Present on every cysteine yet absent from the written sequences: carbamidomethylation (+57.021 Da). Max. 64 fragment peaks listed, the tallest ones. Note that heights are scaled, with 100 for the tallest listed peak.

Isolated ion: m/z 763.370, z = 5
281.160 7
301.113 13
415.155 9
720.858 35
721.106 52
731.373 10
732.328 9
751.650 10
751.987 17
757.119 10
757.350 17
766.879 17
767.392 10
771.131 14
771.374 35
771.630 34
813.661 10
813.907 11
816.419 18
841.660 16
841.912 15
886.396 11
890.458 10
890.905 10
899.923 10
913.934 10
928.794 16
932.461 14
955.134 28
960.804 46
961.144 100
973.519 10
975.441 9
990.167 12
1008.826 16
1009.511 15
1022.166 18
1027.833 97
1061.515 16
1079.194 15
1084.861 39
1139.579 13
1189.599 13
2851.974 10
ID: NSGSSQGLGGSPGSHSHTTMANKVETLKEEEEELKR selected as M+1
Chance of being right: 55%
Also possible: none of these, probability 45%
Neutral mass: 3811.814 Da (M+1 peak)
Marked peaks:
| m/z | ion |
|---|---|
| 415.155 | b5-H2O |
| 766.879 | y12²⁺ |
| 816.419 | y13²⁺ |
| 932.461 | y7 |
| 960.804 | b29³⁺ |
| 961.144 | b29³⁺ isotope |
| 1008.826 | y27³⁺ |
| 1027.833 | y28³⁺ |
| 1061.515 | y8 |
| 1139.579 | y19²⁺ |
| 1189.599 | y9 |

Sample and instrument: The specimen is from Homo sapiens. Digestion of the proteins employed trypsin. Method used for fragmentation: HCD.